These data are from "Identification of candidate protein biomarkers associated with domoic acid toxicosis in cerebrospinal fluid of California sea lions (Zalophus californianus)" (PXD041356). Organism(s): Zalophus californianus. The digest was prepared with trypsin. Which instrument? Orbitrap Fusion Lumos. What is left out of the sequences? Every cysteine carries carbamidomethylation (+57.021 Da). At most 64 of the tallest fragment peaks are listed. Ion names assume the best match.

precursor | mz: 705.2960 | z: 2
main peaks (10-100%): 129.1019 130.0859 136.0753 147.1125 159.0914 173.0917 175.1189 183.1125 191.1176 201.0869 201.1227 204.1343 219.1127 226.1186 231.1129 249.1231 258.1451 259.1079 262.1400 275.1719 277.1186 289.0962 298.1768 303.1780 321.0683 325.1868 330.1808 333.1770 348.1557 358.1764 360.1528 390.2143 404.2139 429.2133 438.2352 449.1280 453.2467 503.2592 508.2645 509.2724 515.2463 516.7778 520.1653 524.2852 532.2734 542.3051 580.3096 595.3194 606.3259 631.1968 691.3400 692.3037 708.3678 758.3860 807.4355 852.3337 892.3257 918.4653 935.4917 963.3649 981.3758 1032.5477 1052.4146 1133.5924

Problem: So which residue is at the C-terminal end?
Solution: Lysine, i.e. K.

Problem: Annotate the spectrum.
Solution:
147.1125,y1
262.1400,y2
333.1770,y3
404.2139,y4
532.2734,y5
692.3037,y6
852.3337,y7
981.3758,y8
1052.4146,y9
358.1764,b3
429.2133,b4
129.1019,y1-H2O
130.0859,y1-NH3
515.2463,y5-NH3
963.3649,y8-H2O
183.1125,a2
330.1808,a3
348.1557,int FAE
449.1280,int CCQ
520.1653,int CCQA

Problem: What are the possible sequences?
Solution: [Gln->pyro-Glu]-QVFAECCQAADK
Match confidence: high
Another precursor seems to contribute: EFTPQVQAAYQK, charge 2, m/z 705.36; its peaks: y2 275.1719, b2 277.1186, y3 438.2352, y4 509.2724, y5 580.3096, y6 708.3678, y7 807.4355, y8 935.4917, y9 1032.5477, y10 1133.5924